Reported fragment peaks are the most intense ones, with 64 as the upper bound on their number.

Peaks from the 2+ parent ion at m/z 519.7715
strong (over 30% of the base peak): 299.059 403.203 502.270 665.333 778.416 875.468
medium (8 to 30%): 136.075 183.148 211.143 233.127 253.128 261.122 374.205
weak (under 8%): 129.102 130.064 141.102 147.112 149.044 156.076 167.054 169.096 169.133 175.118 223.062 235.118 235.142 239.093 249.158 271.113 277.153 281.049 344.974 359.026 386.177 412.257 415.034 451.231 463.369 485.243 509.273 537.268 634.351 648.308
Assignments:
| m/z | ion |
|---|---|
| 175.118 | y1 +R |
| 403.203 | y4 +GGN |
| 502.270 | y5 +V |
| 665.333 | y6 +Y |
| 778.416 | y7 +I |
| 875.468 | y8 +P |
| 261.122 | b2 +YP |
| 374.205 | b3 +I |
| 537.268 | b4 +Y |
| 386.177 | y4-NH3 |
| 485.243 | y5-NH3 |
| 648.308 | y6-NH3 |
| 233.127 | a2 |
| 509.273 | a4 |
| 183.148 | internal-PI-CO |
| 211.143 | internal-PI |
| 249.158 | internal-IY-CO |
| 277.153 | internal-IY |
| 136.075 | Y immonium |
Candidate sequences: {"YPIYVGGNR": 0.99}
PTMs: none; Bonds covered: 6 of 8; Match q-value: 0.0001; Order not shown by the fragments: G6-N8

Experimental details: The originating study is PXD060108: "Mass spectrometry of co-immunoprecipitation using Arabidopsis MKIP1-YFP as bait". Taxon: Arabidopsis thaliana. The sample: strain: Col-0; extract: anti-YFP co-immunoprecipitate. The sample was digested using trypsin. The instrument was Q Exactive. Fragment m/z values are singly charged equivalents where a charge could be assigned, and as recorded otherwise.